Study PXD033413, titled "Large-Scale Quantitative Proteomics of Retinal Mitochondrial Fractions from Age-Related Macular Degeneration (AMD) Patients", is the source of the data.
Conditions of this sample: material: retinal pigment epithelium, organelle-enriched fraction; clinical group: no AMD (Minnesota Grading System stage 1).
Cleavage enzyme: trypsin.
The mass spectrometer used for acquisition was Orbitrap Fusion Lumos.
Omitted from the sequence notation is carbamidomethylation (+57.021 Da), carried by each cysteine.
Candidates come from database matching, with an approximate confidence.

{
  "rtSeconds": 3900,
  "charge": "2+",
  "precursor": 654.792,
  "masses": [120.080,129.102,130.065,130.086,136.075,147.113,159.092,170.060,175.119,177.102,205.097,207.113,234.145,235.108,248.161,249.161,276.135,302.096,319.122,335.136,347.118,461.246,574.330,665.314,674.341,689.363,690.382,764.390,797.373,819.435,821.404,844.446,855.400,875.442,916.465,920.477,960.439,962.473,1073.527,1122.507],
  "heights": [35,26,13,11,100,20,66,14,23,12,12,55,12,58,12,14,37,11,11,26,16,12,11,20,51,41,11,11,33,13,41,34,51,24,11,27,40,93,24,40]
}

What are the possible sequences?
1. WCSWS(+27.99)LSQAR | 90%

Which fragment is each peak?
imm(W) (159.092) | y1 (175.119) | a2 (319.122) | b2 (347.118) | y4 (461.246) | y5 (574.330) | y6 (689.363) | y7 (875.442) | y8 (962.473) | y9 (1122.507)

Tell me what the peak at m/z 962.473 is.
Peak m/z 962.473 -> y8: the last 8 residues (SWSLSQAR), charge 1+.

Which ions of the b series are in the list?
b2.

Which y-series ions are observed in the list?
y1, y4, y5, y6, y7, y8 and y9.

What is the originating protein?
Amino acid transporter heavy chain SLC3A2 (SLC3A2, P08195), residues 430 to 439.